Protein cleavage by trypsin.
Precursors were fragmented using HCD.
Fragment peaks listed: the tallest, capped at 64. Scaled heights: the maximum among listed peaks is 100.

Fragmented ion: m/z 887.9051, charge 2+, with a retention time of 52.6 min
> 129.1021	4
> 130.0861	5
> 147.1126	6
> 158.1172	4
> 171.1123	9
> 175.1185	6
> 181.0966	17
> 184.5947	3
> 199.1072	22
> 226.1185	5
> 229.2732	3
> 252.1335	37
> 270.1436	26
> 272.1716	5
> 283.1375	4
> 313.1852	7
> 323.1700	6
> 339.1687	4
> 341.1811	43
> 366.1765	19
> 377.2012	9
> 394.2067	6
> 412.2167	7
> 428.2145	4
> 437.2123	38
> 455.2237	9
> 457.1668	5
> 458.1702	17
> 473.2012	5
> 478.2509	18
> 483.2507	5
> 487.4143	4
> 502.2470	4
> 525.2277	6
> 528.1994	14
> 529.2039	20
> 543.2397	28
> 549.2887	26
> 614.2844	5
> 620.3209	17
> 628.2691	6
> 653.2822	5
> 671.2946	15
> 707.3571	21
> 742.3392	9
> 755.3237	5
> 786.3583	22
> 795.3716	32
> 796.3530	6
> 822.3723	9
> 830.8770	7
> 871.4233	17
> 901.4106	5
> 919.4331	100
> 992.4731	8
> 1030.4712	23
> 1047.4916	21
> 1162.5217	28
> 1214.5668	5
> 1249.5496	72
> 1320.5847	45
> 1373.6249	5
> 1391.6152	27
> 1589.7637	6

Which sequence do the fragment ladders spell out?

Precursor: m/z 887.9051; charge: 2+; neutral mass: 1773.796 Da.

Reading from the C-terminal end, the y series starts at water plus a proton (19.018):
y1 147.1126: +128.0948 = K
y3 377.2012: +230.0886 = a gap that may be E + T (this step gives no order)
y4 478.2509: +101.0497 = T
y5 549.2887: +71.0378 = A
y6 620.3209: +71.0322 = A
y7 707.3571: +87.0362 = S
y8 822.3723: +115.0152 = D
y9 919.4331: +97.0608 = P
y10 1047.4916: +128.0585 = Q
y11 1162.5217: +115.0301 = D
y12 1249.5496: +87.0279 = S
y13 1320.5847: +71.0351 = A
y14 1391.6152: +71.0305 = A
From the last y ion to the whole peptide (MH+): 383.19 = unidentified residues

From a start of one proton (1.007), the b ions read from the N-terminal end:
b ion 283.1375: +282.1302 = unidentified residues
b ion 455.2237: +172.0862 = a gap that may be A + T (this step gives no order)

The complement of y 1391.6152 lies 101.06 from b 283.1375: T

From these steps alone: [282.1302]TAASDQPDSAAT[230.0886]K.

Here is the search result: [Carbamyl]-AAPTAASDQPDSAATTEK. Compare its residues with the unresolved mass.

[Carbamyl]-AAP accounts for the 282.1302 gap (calc. 282.133).
TE accounts for the 230.0886 gap (calc. 230.090).
The whole peptide comes to 1773.802 Da, against 1773.796 measured.

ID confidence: very strong, 99%
Marked peaks: [(129.10, "y1-H2O"), (130.09, "y1-NH3"), (147.11, "y1"), (171.11, "PT-CO internal"), (181.10, "PT-H2O internal"), (199.11, "PT internal"), (226.12, "QP internal"), (252.13, "APT-H2O internal"), (270.14, "APT internal"), (283.14, "b3"), (341.18, "APTA internal"), (366.18, "b4-H2O"), (377.20, "y3"), (428.21, "PTAAS internal"), (437.21, "b5-H2O"), (455.22, "b5"), (478.25, "y4"), (543.24, "PTAASD internal"), (549.29, "y5"), (620.32, "y6"), (707.36, "y7"), (786.36, "y16-H2O^2"), (795.37, "y16^2"), (822.37, "y8"), (830.88, "y17^2"), (901.41, "y9-H2O"), (919.43, "y9"), (1030.47, "y10-NH3"), (1047.49, "y10"), (1162.52, "y11"), (1249.55, "y12"), (1320.58, "y13"), (1373.62, "y14-H2O"), (1391.62, "y14")]